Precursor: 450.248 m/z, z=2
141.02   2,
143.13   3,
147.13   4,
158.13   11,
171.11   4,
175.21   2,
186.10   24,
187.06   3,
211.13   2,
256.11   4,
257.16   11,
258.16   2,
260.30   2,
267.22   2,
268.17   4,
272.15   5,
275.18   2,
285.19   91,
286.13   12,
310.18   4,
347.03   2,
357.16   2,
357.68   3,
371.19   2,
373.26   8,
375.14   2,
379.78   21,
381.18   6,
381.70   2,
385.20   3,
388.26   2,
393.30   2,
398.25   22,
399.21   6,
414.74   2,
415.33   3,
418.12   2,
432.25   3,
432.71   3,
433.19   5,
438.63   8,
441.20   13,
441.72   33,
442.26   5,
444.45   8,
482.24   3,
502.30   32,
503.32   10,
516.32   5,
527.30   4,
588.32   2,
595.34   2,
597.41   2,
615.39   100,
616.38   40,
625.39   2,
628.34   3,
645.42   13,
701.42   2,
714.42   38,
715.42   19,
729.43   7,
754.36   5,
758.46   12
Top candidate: NAVIETPR
Confidence: 0.99
Competing matches: n/a
PTMs: none
Observed mass: 898.481 Da
Specificity: one end was not made by the enzyme
Stretches of unproven order: N1-A2
Explained peaks: 615.39 (y5) | 285.19 (b3) | 616.38 (y5 isotope) | 714.42 (y6) | 502.30 (y4) | 186.10 (b2) | 398.25 (b4) | 715.42 (y6 isotope) | 441.20 (precursor-H2O++) | 257.16 (a3) | 158.13 (a2 or y1-NH3) | 503.32 (y4 isotope) | 373.26 (y3) | 381.18 (b4-NH3) | 399.21 (b4 isotope) | 272.15 (y2) | 527.30 (b5) | 268.17 (b3-NH3) | 628.34 (b6) | 267.22 (b3-H2O) | 597.41 (y5-H2O) | 175.21 (y1)

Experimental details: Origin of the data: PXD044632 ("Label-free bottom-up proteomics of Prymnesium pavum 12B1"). Sample organism: Prymnesium parvum. Experimental condition: strain: 12B1; material: lyophilized cell pellet; extract: tryptic peptides (urea/SDS lysate). Protein cleavage by trypsin. Fragmentation by CID; spectra measured on Orbitrap Fusion. Fragment m/z values are accurate only to about 0.5.